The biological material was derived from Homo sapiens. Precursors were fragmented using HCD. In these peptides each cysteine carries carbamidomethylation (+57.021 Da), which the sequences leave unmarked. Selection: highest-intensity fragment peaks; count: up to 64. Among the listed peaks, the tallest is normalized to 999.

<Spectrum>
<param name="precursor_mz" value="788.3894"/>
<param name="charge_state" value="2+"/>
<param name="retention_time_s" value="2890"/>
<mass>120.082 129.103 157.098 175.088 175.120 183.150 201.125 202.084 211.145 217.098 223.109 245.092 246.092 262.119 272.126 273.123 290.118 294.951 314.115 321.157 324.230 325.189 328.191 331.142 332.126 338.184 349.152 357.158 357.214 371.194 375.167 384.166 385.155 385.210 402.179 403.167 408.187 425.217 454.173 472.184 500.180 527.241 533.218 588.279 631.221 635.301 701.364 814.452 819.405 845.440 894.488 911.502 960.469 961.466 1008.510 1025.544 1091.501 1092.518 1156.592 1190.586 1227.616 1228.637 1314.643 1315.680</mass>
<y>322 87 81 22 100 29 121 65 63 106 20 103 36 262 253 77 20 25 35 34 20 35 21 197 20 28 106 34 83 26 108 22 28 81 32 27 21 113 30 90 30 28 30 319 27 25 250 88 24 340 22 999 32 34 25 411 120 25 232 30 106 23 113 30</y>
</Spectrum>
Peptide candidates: {"FNSAMNPIIYSYR": 0.99}
Mods: none; Molecular formula: C72H106N18O20S; Precursor mass error: +5.8 ppm; Organism: Homo sapiens; Neutral mass: 1574.764 Da; Residues the ladder does not order: F1-N2
Matched peaks: {"175.12": "y1 +R", "338.18": "y2 +Y", "425.22": "y3 +S", "588.28": "y4 +Y", "701.36": "y5 +I", "814.45": "y6 +I", "911.50": "y7 +P", "1025.54": "y8 +N", "1156.59": "y9 +M", "1227.62": "y10 +A", "1314.64": "y11 +S", "262.12": "b2 +FN", "349.15": "b3 +S", "408.19": "y3-17", "1008.51": "y8-17", "245.09": "b2-17", "331.14": "b3-18", "332.13": "b3-17", "402.18": "b4-18", "403.17": "b4-17", "533.22": "b5-18", "321.16": "a3", "183.15": "internal PI-28", "202.08": "internal NS", "211.15": "internal PI", "246.09": "internal MN", "273.12": "internal NSA", "290.12": "internal SAM", "324.23": "internal PII", "325.19": "internal NPI", "120.08": "imm(F)"}